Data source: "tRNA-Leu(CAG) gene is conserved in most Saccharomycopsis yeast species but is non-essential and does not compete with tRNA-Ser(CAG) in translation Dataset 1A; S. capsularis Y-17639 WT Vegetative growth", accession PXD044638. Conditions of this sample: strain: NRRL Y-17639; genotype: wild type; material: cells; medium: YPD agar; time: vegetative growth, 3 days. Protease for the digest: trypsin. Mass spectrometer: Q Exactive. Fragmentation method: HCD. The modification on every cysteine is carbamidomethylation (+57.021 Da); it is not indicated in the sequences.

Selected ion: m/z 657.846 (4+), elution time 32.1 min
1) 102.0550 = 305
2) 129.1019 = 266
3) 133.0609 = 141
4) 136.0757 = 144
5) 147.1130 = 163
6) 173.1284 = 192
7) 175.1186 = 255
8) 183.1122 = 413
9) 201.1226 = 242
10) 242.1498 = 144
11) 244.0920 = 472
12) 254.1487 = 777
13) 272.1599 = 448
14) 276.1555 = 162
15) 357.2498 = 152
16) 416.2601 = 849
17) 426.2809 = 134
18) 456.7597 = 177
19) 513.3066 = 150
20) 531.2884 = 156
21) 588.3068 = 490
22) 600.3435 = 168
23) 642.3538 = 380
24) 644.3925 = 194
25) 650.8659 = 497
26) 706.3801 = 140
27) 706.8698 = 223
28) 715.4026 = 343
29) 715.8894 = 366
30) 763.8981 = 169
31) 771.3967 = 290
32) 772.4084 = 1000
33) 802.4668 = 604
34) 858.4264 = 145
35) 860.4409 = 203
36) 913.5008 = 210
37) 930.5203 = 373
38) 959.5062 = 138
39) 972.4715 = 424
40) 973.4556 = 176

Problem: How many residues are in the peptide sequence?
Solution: 25 residues in total.

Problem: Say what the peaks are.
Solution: {"y1 +R": 175.1186, "y4 +GIA": 416.2601, "y5 +D": 531.2884, "y6 +G": 588.3068, "y12++": 600.3435, "y13++ +T": 650.8659, "y15++ +NE": 772.4084, "b4": 426.2809, "b5 +S": 513.3066, "b6 +E": 642.3538, "b7 +E": 771.3967, "b8 +S": 858.4264, "b9 +N": 972.4715, "y14-H2O++": 706.3801, "y14-NH3++": 706.8698, "y15-NH3++": 763.8981, "int LS-CO": 173.1284, "int LS-H2O": 183.1122, "int LS": 201.1226, "int GIA": 242.1498, "int NE": 244.0920, "immonium E": 102.0550}

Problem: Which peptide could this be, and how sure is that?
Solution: IRGVSEESNLNETGRVLSVGDGIAR
Conf.: confident, 99%
Alternative assignments: n/a